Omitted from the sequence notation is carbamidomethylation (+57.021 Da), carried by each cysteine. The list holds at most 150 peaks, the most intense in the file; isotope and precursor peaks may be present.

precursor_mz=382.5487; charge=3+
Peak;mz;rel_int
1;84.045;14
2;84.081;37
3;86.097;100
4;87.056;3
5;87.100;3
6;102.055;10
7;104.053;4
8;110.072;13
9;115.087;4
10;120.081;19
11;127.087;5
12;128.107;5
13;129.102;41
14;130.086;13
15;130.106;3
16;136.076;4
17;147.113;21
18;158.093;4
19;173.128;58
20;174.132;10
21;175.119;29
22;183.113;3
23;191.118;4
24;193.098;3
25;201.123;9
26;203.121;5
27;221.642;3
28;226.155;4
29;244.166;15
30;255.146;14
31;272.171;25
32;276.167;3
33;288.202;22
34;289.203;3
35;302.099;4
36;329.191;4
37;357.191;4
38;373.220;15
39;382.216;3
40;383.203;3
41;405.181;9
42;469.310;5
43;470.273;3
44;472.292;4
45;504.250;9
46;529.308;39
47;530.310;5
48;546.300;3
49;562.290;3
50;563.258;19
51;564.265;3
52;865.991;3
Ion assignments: y1+ +R 175.119, y2+ +P 272.171, y3+ +T 373.220, y4+ +V 472.292, y5+ +G 529.308, b3+ +M[Oxidation]KE 405.181, b4+ +V 504.250, y1-NH3+ 158.093, y2-NH3+ 255.146, internal VT-CO 173.128, internal VT-H2O 183.113, internal VT 201.123, imm(E-H2O) 84.045, imm(K-NH3) 84.081, imm(L/I) 86.097, imm(E) 102.055, imm(M) 104.053, imm(L/I) isotope 87.100, internal VT-CO isotope 174.132, y5+ isotope 530.310
Possible peptides:
* M[Oxidation]KEVLGVTPR (98%)
Mods: oxidation on M1; Elemental formula: C49H88N14O15S; Calculated mass: 1144.6274 Da; Intensity explained: 62%; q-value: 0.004; Measured neutral mass: 1144.624 Da; Order not shown by the fragments: M1-E3

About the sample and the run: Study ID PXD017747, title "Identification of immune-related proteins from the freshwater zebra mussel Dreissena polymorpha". The sample is from Dreissena polymorpha. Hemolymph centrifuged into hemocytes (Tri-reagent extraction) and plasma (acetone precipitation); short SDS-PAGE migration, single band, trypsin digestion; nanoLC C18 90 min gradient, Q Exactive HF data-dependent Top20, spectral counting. Protein cleavage by trypsin. The instrument used was Q Exactive HF.